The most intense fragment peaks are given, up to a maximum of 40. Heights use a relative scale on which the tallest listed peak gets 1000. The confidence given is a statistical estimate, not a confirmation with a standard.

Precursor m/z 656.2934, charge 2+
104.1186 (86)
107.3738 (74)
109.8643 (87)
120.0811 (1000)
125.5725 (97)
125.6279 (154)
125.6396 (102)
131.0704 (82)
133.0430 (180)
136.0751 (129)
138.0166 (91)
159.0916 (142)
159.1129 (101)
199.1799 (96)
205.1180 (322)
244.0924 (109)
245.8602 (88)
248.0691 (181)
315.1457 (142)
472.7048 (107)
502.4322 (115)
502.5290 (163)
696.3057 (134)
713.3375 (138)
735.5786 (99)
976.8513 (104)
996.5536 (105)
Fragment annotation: 120.0811 = imm(F) | 205.1180 = y2 | 248.0691 = int. SC(cam) | 133.0430 = imm(C(cam)) | 159.0916 = imm(W) | 315.1457 = b2 | 713.3375 = b6 | 696.3057 = b6-NH3
Best candidate: WQQGNVFSC(cam)SV - 0.75
Measured neutral mass: 1310.572 Da

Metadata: The study's record names Mycobacterium tuberculosis and Homo sapiens. Sample conditions: extract: FASP tryptic digest. Proteins were cut into peptides with trypsin. Instrument and fragmentation method: Q Exactive, HCD.